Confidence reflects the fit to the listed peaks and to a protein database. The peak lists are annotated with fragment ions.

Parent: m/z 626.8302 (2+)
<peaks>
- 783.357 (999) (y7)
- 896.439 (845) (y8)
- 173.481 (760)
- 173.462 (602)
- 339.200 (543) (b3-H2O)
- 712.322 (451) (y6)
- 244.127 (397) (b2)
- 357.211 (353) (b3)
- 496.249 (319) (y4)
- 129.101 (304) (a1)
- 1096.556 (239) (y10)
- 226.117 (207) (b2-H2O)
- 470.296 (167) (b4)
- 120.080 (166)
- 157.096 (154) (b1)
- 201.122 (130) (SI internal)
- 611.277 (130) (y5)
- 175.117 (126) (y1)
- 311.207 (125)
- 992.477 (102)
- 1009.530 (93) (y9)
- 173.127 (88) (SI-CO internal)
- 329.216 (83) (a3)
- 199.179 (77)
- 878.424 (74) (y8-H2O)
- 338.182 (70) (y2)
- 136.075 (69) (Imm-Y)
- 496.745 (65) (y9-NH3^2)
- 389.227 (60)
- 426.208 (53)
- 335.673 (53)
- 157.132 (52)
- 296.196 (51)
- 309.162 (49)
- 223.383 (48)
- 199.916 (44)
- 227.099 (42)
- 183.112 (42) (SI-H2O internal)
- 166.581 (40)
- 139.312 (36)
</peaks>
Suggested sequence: (carb)-LSIIATDASYR [90%]
Formula: C54H89N15O19 | Mass error: -0.1 ppm | Intensity explained: 72% | Bonds covered: 9 of 10 | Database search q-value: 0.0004 | Taxon: Labeo rohita | Observed mass: 1251.646 Da | Residues the ladder does not order: A8-S9

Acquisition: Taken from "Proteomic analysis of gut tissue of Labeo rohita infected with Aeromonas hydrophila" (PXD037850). Taxonomy: Labeo rohita. Recorded for this sample: material: intestine tissue; treatment: vehicle (PBS injection); time: 48 hours post infection. The proteins were cleaved with trypsin. The measurements used Orbitrap Fusion as the mass spectrometer and HCD for fragmentation.